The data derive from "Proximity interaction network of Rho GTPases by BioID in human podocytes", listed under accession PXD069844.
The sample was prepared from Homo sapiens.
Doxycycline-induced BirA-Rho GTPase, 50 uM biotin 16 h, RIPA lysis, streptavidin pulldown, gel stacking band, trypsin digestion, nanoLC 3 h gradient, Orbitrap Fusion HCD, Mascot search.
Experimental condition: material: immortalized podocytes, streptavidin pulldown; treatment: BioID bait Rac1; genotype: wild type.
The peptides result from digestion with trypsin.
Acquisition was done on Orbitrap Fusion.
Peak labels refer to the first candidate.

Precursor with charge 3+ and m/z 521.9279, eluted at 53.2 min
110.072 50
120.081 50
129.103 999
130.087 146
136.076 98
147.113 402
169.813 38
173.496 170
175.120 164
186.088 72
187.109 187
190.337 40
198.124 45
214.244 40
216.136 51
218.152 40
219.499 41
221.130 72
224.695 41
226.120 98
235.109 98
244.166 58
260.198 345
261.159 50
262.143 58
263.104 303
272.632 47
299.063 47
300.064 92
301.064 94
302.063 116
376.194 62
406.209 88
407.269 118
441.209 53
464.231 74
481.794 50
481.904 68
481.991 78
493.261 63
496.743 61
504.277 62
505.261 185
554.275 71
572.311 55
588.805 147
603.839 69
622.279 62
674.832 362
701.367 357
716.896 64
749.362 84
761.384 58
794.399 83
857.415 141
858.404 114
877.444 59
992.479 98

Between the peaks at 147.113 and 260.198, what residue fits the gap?
The gap amounts to 113.085; the matching residue is leucine or isoleucine (L/I) at residue mass 113.084.

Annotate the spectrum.
147.113 -> y1; 260.198 -> y2; 749.362 -> y6; 877.444 -> y7; 992.479 -> y8; 496.743 -> y8 2+; 588.805 -> y10 2+; 674.832 -> y12 2+; 216.136 -> b2; 572.311 -> b6; 129.103 -> y1-H2O; 130.087 -> y1-NH3; 198.124 -> b2-H2O; 441.209 -> b5-H2O

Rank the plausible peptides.
SKGDALDKC[Carboxymethyl]QAELK 99%

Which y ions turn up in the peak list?
y1, y2, y6, y7, y8, y10 and y12.

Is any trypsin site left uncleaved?
Yes, 2; the enzyme did not cut after K2 and K8.

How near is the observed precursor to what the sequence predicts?
Computed m/z 521.9276, giving +0.5 ppm error.